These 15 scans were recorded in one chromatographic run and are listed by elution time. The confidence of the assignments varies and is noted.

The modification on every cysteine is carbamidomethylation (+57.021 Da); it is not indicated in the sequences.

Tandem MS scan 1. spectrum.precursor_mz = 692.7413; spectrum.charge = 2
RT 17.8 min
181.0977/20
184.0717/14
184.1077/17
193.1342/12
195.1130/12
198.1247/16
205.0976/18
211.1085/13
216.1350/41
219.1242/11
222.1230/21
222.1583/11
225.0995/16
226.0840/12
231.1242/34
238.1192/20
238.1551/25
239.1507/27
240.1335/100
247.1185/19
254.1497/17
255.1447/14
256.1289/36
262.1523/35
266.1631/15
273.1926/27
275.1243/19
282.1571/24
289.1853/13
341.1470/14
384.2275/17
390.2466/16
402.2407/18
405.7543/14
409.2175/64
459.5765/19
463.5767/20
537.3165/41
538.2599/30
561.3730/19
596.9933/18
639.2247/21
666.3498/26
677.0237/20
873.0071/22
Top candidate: unidentified
Observed mass: 1383.468 Da

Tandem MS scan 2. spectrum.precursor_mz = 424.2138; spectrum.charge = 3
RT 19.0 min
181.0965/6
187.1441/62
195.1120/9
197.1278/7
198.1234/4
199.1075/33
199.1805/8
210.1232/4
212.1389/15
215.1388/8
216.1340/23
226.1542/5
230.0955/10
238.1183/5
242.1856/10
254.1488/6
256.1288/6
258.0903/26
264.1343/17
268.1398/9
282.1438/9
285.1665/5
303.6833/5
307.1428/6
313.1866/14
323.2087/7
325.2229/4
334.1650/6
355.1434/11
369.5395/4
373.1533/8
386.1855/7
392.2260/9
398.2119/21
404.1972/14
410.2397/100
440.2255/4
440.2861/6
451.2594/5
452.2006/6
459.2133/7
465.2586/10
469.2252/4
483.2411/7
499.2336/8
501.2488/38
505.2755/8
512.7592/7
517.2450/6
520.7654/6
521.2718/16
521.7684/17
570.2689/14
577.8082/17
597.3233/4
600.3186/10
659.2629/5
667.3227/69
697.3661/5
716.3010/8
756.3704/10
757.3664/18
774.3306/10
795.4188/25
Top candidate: no peptide assigned
Observed mass: 1269.620 Da

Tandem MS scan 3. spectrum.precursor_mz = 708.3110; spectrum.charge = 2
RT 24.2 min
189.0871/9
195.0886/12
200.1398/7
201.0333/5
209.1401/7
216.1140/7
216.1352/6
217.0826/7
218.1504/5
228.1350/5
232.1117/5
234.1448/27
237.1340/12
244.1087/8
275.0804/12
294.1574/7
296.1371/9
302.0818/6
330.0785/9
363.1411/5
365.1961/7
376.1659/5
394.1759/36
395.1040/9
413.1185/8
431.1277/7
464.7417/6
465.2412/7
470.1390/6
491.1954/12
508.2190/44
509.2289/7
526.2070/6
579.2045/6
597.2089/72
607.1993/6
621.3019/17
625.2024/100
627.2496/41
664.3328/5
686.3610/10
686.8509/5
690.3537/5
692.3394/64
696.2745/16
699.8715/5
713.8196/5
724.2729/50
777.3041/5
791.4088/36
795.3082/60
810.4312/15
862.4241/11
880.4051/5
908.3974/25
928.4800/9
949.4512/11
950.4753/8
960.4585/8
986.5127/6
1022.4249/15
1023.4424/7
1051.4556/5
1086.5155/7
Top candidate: none found
Observed mass: 1414.607 Da

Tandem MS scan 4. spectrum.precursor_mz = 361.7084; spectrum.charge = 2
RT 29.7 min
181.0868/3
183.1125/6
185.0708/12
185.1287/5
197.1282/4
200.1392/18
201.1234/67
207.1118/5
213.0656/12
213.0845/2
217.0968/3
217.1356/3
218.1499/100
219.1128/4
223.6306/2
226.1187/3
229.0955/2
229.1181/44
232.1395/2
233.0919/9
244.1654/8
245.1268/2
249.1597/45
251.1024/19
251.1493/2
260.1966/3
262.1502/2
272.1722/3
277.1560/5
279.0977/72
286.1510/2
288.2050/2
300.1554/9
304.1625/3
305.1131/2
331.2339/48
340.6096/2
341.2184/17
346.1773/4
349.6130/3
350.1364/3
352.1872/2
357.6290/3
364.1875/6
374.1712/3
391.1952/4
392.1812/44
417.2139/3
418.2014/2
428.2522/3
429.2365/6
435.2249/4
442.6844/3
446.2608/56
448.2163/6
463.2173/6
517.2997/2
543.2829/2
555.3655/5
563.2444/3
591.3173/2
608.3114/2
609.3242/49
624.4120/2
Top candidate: unidentified
Observed mass: 721.402 Da

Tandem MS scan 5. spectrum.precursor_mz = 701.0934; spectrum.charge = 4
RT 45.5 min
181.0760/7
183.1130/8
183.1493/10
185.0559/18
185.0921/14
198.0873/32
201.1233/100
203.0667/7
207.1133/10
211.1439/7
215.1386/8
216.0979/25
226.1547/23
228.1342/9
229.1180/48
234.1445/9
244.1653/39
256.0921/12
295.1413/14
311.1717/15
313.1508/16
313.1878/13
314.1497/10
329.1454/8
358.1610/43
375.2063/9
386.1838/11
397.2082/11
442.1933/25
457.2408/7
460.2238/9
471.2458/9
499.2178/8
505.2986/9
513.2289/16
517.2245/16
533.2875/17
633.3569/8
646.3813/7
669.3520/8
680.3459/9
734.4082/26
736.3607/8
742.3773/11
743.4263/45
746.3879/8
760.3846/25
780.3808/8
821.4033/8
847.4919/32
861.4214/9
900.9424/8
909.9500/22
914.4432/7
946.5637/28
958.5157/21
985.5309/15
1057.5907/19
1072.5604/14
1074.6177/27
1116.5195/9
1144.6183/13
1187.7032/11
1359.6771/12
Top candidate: DLELPSQEAPSFQGTESPKPCKMPK
Probability: 90%
Explained intensity: 48% | Protein: Inactive rhomboid protein 2 (RHBDF2, Q6PJF5) | Observed mass: 2800.344 Da
Marked peaks: y_2 at 244.1653, y_3 at 375.2063, y_6 at 760.3846, y_8 at 985.5309, y_9 at 1072.5604, y_12 at 1359.6771, y_12²⁺ at 680.3459, y_15²⁺ at 861.4214, y_16²⁺ at 909.9500, b_2 at 229.1180, b_3 at 358.1610, b_4 at 471.2458, y_2-H2O at 226.1547, y_16-H2O²⁺ at 900.9424, a_2 at 201.1233, internal-PSQ-H2O at 295.1413, internal-PSQ at 313.1508, internal-SPK at 313.1878, internal-QEA at 329.1454, internal-KPC at 386.1838, internal-PSQE at 442.1933, internal-PSQEA at 513.2289, internal-PCKM at 517.2245, internal-PKPCKM at 742.3773

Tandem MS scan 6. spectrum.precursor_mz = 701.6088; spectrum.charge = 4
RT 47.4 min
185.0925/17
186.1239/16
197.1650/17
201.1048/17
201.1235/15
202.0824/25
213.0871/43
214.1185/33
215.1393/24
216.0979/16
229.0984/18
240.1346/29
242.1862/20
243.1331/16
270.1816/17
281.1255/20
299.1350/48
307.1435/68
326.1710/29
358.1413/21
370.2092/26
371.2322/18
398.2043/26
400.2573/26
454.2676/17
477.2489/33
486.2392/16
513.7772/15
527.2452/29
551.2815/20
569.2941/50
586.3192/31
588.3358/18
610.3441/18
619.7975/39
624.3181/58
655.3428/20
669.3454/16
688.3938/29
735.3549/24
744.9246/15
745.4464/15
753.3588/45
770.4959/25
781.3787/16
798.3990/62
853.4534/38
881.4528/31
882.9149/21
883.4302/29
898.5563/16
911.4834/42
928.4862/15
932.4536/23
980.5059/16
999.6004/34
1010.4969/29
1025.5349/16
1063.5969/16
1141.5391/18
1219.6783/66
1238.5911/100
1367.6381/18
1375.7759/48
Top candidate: KLETNPDIKPSNVEPMEKEFGLCK
Probability: 99%
Explained intensity: 62% | Protein: Guanine nucleotide-binding protein-like 3 (GNL3, Q9BVP2) | Observed mass: 2802.406 Da
Marked peaks: y_2 at 307.1435, y_4 at 477.2489, y_5 at 624.3181, y_6 at 753.3588, y_7 at 881.4528, y_8 at 1010.4969, y_9 at 1141.5391, y_10 at 1238.5911, y_10²⁺ at 619.7975, y_11 at 1367.6381, y_15²⁺ at 882.9149, b_2 at 242.1862, b_3 at 371.2322, b_5 at 586.3192, b_7 at 798.3990, b_8 at 911.4834, y_6-H2O at 735.3549, b_4-H2O at 454.2676, b_5-NH3 at 569.2941, b_7-NH3 at 781.3787, internal-PS at 185.0925, internal-PM-CO at 201.1048, internal-SN at 202.0824, internal-PD at 213.0871, internal-LE-CO at 215.1393, internal-TN at 216.0979, internal-PM at 229.0984, internal-LE at 243.1331, internal-PSN-H2O at 281.1255, internal-PSN at 299.1350, internal-PDI at 326.1710, internal-EPM at 358.1413, internal-PSNV at 398.2043, internal-PMEK at 486.2392, internal-PSNVE at 527.2452
Another precursor seems to contribute: VNNSSLIGVGYTQTLRPGVK (3+), giving b_2 at 214.1185, y_4 at 400.2573, y_9 at 999.6004, y_11 at 1219.6783, y_13 at 1375.7759

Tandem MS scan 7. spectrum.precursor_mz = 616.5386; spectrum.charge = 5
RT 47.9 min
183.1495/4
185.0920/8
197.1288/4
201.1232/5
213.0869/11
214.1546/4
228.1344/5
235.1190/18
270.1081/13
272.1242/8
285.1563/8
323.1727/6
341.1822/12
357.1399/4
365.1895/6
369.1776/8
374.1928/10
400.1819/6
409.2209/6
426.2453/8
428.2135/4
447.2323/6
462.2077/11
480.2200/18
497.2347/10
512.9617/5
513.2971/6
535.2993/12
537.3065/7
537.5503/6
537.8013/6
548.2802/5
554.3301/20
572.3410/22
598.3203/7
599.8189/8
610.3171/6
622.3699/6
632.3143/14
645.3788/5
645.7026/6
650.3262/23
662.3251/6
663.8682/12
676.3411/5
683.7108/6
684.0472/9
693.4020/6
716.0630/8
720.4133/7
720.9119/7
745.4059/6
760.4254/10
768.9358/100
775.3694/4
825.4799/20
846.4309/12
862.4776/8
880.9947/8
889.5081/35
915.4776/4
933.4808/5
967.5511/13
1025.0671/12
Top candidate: GIPHSASPVSPDGVQIPLKEYGRAPVPGPR
Probability: 99%
Explained intensity: 74% | Protein: Inactive rhomboid protein 2 (RHBDF2, Q6PJF5) | Observed mass: 3077.657 Da
Marked peaks: y_4 at 426.2453, y_6 at 622.3699, y_7 at 693.4020, y_10²⁺ at 535.2993, y_11²⁺ at 599.8189, y_12²⁺ at 663.8682, y_13²⁺ at 720.4133, y_14²⁺ at 768.9358, y_14³⁺ at 512.9617, y_15²⁺ at 825.4799, y_16²⁺ at 889.5081, y_18²⁺ at 967.5511, y_18³⁺ at 645.3788, y_19²⁺ at 1025.0671, y_19³⁺ at 683.7108, y_20³⁺ at 716.0630, b_7 at 650.3262, b_8²⁺ at 374.1928, b_10 at 933.4808, y_4-NH3 at 409.2209, y_14-NH3²⁺ at 760.4254, y_16-NH3²⁺ at 880.9947, b_7-H2O at 632.3143, b_8-H2O²⁺ at 365.1895, b_10-H2O at 915.4776, internal-SP at 185.0920, internal-PV at 197.1288, internal-PD at 213.0869, internal-VQ at 228.1344, internal-PH at 235.1190, internal-PDG at 270.1081, internal-DGV at 272.1242, internal-GVQ at 285.1563, internal-SPDG at 357.1399, internal-PDGV at 369.1776, internal-DGVQ at 400.1819, internal-PHSAS at 480.2200, internal-PDGVQ at 497.2347, internal-PDGVQI at 610.3171, y_14³⁺ iso1 at 513.2971, y_19³⁺ iso1 at 684.0472, y_13²⁺ iso1 at 720.9119

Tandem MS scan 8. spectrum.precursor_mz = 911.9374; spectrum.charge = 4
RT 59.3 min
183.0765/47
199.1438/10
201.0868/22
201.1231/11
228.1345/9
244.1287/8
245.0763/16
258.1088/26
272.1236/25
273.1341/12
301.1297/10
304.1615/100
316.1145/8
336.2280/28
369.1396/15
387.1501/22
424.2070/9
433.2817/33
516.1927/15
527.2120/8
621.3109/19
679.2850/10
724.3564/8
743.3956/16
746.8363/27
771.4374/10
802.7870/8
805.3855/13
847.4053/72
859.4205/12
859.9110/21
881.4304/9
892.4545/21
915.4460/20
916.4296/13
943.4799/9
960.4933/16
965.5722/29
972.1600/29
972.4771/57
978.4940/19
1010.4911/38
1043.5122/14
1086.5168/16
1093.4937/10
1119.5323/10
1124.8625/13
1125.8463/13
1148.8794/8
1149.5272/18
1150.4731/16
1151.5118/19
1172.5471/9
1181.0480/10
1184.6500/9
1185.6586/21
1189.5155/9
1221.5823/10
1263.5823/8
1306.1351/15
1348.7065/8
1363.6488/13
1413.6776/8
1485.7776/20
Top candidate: unidentified
Observed mass: 3643.720 Da

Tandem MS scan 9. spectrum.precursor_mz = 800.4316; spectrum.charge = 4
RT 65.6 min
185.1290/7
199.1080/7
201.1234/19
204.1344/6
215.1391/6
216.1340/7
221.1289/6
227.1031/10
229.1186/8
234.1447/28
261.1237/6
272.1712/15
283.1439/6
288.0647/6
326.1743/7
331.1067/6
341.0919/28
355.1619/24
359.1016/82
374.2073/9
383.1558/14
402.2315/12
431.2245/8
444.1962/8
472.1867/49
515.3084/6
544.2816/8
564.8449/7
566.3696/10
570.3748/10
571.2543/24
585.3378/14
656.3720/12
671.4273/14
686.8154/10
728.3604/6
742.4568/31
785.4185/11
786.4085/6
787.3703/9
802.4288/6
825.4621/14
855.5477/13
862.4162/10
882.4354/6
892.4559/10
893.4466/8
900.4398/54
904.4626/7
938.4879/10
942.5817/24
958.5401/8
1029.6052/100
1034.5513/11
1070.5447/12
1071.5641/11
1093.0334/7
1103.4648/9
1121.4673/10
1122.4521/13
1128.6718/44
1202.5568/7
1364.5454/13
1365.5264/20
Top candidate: no peptide assigned
Observed mass: 3197.697 Da

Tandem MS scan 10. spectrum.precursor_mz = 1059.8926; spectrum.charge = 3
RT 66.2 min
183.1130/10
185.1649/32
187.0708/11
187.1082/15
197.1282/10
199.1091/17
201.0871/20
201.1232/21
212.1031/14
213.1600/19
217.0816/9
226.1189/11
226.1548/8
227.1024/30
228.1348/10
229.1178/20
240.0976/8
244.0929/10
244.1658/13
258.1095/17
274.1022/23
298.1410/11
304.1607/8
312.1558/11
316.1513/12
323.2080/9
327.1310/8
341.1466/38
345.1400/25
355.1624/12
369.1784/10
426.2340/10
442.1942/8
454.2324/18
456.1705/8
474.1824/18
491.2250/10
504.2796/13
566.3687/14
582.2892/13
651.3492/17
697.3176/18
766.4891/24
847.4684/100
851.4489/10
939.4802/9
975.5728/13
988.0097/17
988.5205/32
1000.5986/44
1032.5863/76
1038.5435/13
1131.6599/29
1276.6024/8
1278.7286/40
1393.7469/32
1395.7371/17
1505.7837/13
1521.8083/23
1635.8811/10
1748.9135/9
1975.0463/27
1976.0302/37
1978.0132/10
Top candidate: none found
Observed mass: 3176.656 Da

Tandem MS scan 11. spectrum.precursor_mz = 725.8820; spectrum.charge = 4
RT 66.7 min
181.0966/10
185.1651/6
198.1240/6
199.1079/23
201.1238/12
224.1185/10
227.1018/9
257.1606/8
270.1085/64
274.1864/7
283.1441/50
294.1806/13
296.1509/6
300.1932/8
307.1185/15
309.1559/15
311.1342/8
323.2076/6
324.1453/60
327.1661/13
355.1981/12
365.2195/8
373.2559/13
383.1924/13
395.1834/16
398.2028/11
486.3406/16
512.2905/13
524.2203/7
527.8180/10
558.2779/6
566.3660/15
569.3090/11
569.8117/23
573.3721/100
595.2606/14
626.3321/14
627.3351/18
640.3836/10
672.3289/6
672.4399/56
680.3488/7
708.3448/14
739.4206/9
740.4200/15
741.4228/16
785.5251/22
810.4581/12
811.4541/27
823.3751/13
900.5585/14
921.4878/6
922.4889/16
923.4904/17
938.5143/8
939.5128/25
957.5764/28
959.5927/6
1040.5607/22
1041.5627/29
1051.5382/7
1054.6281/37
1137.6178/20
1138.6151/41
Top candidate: no reliable match
Observed mass: 2899.499 Da

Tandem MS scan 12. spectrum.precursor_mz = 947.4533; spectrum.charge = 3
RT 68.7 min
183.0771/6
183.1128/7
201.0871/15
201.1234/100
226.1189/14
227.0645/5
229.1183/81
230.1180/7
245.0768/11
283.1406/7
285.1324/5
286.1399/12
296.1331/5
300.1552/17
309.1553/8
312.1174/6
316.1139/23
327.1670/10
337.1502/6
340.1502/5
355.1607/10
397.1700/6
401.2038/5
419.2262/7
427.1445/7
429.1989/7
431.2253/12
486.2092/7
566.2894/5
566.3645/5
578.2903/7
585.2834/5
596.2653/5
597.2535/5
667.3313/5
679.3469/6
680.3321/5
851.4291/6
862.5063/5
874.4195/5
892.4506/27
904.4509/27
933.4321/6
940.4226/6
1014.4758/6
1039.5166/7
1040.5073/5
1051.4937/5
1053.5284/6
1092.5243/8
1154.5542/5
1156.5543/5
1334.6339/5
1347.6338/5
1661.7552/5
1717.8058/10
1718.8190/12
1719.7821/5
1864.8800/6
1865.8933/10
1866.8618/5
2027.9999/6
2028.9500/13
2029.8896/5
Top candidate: unidentified
Observed mass: 2839.338 Da

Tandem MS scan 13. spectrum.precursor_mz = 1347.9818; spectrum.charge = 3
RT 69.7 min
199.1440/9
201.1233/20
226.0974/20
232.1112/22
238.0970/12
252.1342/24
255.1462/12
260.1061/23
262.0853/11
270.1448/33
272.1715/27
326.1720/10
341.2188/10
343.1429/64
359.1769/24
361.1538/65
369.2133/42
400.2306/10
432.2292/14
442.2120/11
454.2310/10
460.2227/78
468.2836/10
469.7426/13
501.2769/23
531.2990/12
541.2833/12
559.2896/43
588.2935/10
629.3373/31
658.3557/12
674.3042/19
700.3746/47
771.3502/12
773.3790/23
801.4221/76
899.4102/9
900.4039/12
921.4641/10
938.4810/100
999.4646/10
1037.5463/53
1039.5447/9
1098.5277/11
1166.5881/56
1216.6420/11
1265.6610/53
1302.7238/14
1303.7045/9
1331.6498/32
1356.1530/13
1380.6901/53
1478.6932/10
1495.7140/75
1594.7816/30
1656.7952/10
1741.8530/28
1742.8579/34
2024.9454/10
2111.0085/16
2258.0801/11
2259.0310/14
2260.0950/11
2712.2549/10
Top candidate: no peptide assigned
Observed mass: 4040.924 Da

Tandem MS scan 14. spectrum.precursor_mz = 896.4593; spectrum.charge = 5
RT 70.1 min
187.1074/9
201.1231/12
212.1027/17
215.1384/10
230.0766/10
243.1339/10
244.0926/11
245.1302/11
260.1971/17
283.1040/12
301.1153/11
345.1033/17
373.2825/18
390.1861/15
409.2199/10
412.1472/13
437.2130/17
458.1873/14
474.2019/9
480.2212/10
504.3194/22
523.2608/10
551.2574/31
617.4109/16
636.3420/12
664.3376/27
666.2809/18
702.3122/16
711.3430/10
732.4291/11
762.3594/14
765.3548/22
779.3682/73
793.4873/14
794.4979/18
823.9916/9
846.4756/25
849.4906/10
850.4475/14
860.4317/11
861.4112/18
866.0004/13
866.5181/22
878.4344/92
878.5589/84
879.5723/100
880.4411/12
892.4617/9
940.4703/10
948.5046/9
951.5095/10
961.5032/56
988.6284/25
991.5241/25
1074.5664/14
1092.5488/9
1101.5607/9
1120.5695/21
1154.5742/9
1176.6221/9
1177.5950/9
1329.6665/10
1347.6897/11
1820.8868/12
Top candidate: no confident match
Observed mass: 4477.260 Da

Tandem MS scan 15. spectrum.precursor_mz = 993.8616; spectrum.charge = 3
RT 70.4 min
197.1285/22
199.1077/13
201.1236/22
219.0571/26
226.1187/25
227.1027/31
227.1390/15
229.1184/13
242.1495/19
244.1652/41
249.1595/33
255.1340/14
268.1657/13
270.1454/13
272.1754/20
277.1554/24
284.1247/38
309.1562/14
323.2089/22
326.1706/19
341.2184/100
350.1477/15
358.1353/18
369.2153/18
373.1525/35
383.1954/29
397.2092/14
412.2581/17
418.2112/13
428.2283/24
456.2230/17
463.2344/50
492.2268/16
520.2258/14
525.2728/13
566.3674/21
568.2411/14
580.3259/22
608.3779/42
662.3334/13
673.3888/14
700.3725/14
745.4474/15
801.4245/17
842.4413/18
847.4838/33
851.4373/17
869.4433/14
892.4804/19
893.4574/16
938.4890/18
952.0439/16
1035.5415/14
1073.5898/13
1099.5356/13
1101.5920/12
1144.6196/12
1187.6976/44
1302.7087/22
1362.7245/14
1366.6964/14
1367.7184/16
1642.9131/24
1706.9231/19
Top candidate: LYWLQVDNQLPGAM[+15.9949]FPVVFHPVAPPK
Probability: 90%
Explained intensity: 43% | Protein: Intermembrane lipid transfer protein VPS13C (VPS13C, Q709C8) | Observed mass: 2978.563 Da
Marked peaks: y_2 at 244.1652, y_3 at 341.2184, y_4 at 412.2581, y_6 at 608.3779, y_7 at 745.4474, y_11 at 1187.6976, y_16 at 1706.9231, b_2 at 277.1554, b_3 at 463.2344, y_2-NH3 at 227.1390, y_3-H2O at 323.2089, y_16-CH4SO at 1642.9131, a_2 at 249.1595, internal-PGA at 226.1187, internal-LPG at 268.1657, internal-DNQ at 358.1353, internal-PGAM[+15.9949] at 373.1525, internal-WLQ at 428.2283, internal-PGAM[+15.9949]F at 520.2258, internal-PVVFH at 580.3259

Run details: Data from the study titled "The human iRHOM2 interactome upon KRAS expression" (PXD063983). The sample analysed here came from Homo sapiens. The study asks which proteins bind the ADAM17 cofactor iRhom2 when oncogenic KRAS signalling is active. HA-tagged iRhom2, or empty vector as a bait control, was pulled down with anti-HA beads from HEK293T cells co-expressing GFP or KRAS G12V, in three independent experiments. The sample: material: cells (anti-HA immunoprecipitate); genotype: HA-iRhom2 wild type; treatment: GFP control; medium: DMEM high glucose with 10% FBS; extract: anti-HA pull-down, on-bead tryptic digest. Proteins were cut into peptides with trypsin. MS/MS on Q Exactive, fragmentation by HCD.